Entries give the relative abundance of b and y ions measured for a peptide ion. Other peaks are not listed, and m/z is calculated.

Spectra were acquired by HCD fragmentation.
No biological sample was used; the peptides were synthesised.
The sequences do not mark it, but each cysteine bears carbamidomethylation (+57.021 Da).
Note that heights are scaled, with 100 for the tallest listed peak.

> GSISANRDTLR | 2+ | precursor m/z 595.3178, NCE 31
145.061 2 "b2", 175.119 66 "y1", 258.145 6 "b3", 288.203 6 "y2", 330.693 2 "y5++"
345.177 6 "b4", 387.714 2 "y6++", 389.251 94 "y3", 423.233 2 "y7++", 466.749 6 "y8++"
504.278 12 "y4", 523.291 7 "y9++", 686.358 5 "b7", 801.385 100 "b8", 902.433 15 "b9"
932.491 2 "y8", 1015.517 35 "b10"

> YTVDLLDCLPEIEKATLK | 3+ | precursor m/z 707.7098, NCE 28
147.113 7 "y1", 260.197 4 "y2", 265.118 63 "b2", 361.245 3 "y3", 432.282 4 "y4"
479.214 14 "b4", 514.803 32 "y9++", 560.377 5 "y5", 571.345 5 "y10++", 592.298 7 "b5"
651.360 16 "y11++", 689.419 7 "y6", 705.382 3 "b6", 708.874 48 "y12++", 765.416 58 "y13++"
820.409 3 "b7", 821.958 35 "y14++", 879.471 80 "y15++", 929.006 100 "y16++", 931.546 3 "y8"
979.529 23 "y17++", 1028.599 77 "y9", 1141.683 7 "y10", 1301.713 5 "y11", 1416.740 7 "y12"

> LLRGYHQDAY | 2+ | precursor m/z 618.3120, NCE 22
182.081 4 "y1", 253.118 2 "y2", 368.145 2 "y3", 370.714 2 "b6++", 383.277 2 "b3"
434.743 23 "b7++", 492.257 65 "b8++", 496.204 7 "y4", 527.775 100 "b9++", 561.770 2 "y9++"
603.361 6 "b5", 633.263 6 "y5", 740.420 23 "b6", 853.348 2 "y7", 868.479 6 "b7"
983.506 2 "b8", 1009.449 2 "y8", 1054.543 1 "b9"

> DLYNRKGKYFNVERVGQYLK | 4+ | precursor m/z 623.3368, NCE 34
147.113 90 "y1", 229.118 22 "b2", 260.197 27 "y2", 392.182 4 "b3", 423.260 8 "y3"
432.259 6 "y7++", 488.272 22 "b8++", 546.314 4 "y9++", 569.804 12 "b9++", 595.313 14 "b14+++"
603.336 16 "y10++", 608.340 8 "y5", 643.338 10 "b10++", 647.343 6 "b16+++", 676.870 24 "y11++"
690.029 67 "b17+++", 700.388 39 "y17+++", 707.409 6 "y6", 744.383 29 "b18+++", 749.894 8 "b12++"
754.743 100 "y18+++", 758.401 33 "y12++", 782.078 8 "b19+++", 790.421 10 "b6", 847.442 10 "b7"
850.960 8 "y14++", 970.510 8 "b16++", 975.537 6 "b8", 992.552 4 "y8", 1034.540 33 "b17++"
1116.071 8 "b18++", 1205.664 4 "y10"

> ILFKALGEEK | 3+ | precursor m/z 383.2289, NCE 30
147.113 15 "y1", 227.175 8 "b2", 276.155 19 "y2", 387.721 32 "y7++", 405.198 3 "y3"
461.256 32 "y8++", 462.219 33 "y4", 517.798 23 "y9++", 573.376 4 "b5", 575.304 27 "y5"
646.341 100 "y6", 774.436 40 "y7", 921.504 8 "y8"

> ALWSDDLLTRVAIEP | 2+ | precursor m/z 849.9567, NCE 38
116.071 100 "y1", 185.128 43 "b2", 371.208 11 "b3", 586.309 6 "b10++", 684.404 15 "y6"
688.294 8 "b6", 785.452 28 "y7", 898.536 32 "y8", 1011.620 42 "y9", 1126.647 31 "y10"
1171.611 22 "b10", 1241.674 22 "y11", 1270.679 17 "b11", 1328.706 54 "y12", 1341.716 32 "b12"
1454.800 11 "b13", 1583.843 8 "b14"

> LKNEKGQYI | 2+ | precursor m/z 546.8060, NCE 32
132.102 17 "y1", 242.186 31 "b2", 295.165 40 "y2", 356.229 9 "b3", 399.727 6 "b7++"
481.259 17 "b8++", 485.272 8 "b4", 490.264 54 "y8++", 608.340 27 "y5", 613.367 7 "b5"
670.388 4 "b6", 737.383 15 "y6", 798.447 23 "b7", 851.426 100 "y7", 961.510 12 "b8"
979.521 15 "y8"

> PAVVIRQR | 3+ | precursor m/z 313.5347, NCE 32
169.097 14 "b2", 175.119 41 "y1", 268.166 5 "b3", 286.685 7 "y4++", 303.178 16 "y2"
336.219 18 "y5++", 385.753 44 "y6++", 421.272 100 "y7++", 459.279 5 "y3", 572.363 9 "y4"
671.431 9 "y5"

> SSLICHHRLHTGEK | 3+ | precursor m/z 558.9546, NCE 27
147.113 14 "y1", 175.071 16 "b2", 288.155 14 "b3", 401.239 2 "b4", 420.738 2 "y7++"
434.225 3 "y4", 489.267 22 "y8++", 496.248 7 "b8++", 557.797 21 "y9++", 621.320 3 "b10++"
637.812 85 "y10++", 694.354 100 "y11++", 700.354 2 "b12++", 750.896 90 "y12++", 764.875 31 "b13++"
794.412 20 "y13++", 977.528 2 "y8"

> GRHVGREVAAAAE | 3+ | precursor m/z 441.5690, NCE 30
148.060 48 "y1", 214.130 2 "b2", 219.098 15 "y2", 396.715 3 "b7++", 446.249 1 "b8++"
481.768 9 "b9++", 517.286 51 "b10++", 552.805 100 "b11++", 588.323 43 "b12++", 891.491 1 "b8"

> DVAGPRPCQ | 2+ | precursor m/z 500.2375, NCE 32
215.103 53 "b2", 280.634 7 "y4++", 286.140 11 "b3", 329.160 100 "y5++", 343.161 4 "b4"
357.671 9 "y6++", 393.190 3 "y7++", 560.261 62 "y4", 657.314 61 "y5", 714.335 74 "y6"
785.372 86 "y7"